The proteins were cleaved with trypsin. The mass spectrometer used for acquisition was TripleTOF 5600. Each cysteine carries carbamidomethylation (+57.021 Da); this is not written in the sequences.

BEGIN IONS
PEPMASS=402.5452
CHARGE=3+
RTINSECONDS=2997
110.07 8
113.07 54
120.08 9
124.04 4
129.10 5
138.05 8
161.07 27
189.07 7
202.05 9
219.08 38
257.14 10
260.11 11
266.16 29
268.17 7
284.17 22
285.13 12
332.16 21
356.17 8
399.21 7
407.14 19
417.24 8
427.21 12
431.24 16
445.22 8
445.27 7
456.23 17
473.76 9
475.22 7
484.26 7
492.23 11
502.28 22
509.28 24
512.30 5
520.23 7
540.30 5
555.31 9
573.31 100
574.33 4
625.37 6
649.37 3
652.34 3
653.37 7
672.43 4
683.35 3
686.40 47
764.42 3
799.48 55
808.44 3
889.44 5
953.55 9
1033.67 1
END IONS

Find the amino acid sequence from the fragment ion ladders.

Taking the precursor at m/z 402.5452 with its charge of 3+, we get a neutral mass of 1204.614 Da.

From the C-terminus, the y series, with water plus one proton (19.018) as its origin:
y2 284.17: +265.15 = a gap that fits H + K (order open)
y3 431.24: +147.07 = F
y4 502.28: +71.04 = A
y5 573.31: +71.03 = A
y6 686.40: +113.09 = L/I
y7 799.48: +113.08 = L/I
Mass difference, last y ion to MH+: 406.14 = residues not identified by this step

b ladder as read from the N-terminus, with a proton (1.007) as the base:
b2 189.07: +188.06 = a gap that fits G + M, or S + T (order open)
b3 260.11: +71.04 = A
b4 407.14: +147.03 = M(+15.99)
b5 520.23: +113.09 = L/I

The steps fix [188.06 Da]AM(+15.99)LLAAF[265.15 Da], where a mass stands for residues that they leave open. L is written for L/I.

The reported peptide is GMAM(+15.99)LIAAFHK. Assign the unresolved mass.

GM weighs 188.062, for the gap of 188.06.
HK weighs 265.154, for the gap of 265.15.
Peptide mass: 1204.610 Da (calculated).

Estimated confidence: 0.99
Marked peaks:
- 284.17: y_2 +HK
- 431.24: y_3 +F
- 502.28: y_4 +A
- 573.31: y_5 +A
- 686.40: y_6 +I
- 799.48: y_7 +L
- 473.76: y_8²⁺ +M(+15.99)
- 509.28: y_9²⁺ +A
- 189.07: b_2 +GM
- 260.11: b_3 +A
- 407.14: b_4 +M(+15.99)
- 520.23: b_5 +L
- 129.10: y_1-H2O
- 266.16: y_2-H2O
- 484.26: y_4-H2O
- 953.55: y_9-CH4SO
- 456.23: b_5-CH4SO
- 161.07: a_2
- 492.23: a_5
- 219.08: int(AM(+15.99))
- 285.13: int(FH)
- 332.16: int(AM(+15.99)L)
- 427.21: int(AAFH)
- 110.07: H immonium
- 120.08: F immonium